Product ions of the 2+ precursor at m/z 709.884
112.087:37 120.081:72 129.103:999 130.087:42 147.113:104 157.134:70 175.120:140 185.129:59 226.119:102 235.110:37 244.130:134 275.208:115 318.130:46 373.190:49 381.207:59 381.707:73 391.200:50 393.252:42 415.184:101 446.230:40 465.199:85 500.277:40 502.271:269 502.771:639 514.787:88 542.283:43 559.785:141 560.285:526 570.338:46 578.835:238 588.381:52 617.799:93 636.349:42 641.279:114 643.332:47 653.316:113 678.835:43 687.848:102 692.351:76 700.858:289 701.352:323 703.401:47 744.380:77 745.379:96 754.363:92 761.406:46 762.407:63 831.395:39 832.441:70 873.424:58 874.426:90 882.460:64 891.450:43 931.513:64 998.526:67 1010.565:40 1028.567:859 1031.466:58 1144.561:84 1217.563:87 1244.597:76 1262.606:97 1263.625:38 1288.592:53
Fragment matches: {"120.081": "imm F", "129.103": "y1-H2O", "130.087": "y1-NH3", "147.113": "y1", "235.110": "a2", "275.208": "y2", "373.190": "b3-H2O", "391.200": "b3", "514.787": "y9++", "578.835": "y10++", "636.349": "y11++", "641.279": "internal PVEDEA", "703.401": "y6", "831.395": "b7", "832.441": "y7", "931.513": "y8", "1010.565": "y9-H2O", "1028.567": "y9", "1031.466": "b9", "1144.561": "b10"}
Proposed peptide: FDKPVEDEAIKK
ID confidence: very strong, 99%
PTMs: none
Formula: C64H103N15O21
Theoretical neutral mass: 1417.7453 Da
Bond coverage: 10 of 11
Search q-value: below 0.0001
From protein: Protein-export membrane protein SecF (secF, Q72B21)
Position in protein: 58-69
Taxon: Nitratidesulfovibrio vulgaris
Measured neutral mass: 1417.753 Da

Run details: Organisms in this study: Nitratidesulfovibrio vulgaris str. Hildenborough and Methanococcus maripaludis S2. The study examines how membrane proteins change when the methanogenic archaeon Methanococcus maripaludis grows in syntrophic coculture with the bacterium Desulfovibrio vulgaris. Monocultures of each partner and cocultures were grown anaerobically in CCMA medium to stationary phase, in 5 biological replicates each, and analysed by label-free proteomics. The sample: material: whole cells; medium: CCMA medium, anaerobic, 37 °C; time: stationary phase. enzyme=trypsin. Instrument: Orbitrap Exploris 480, HCD.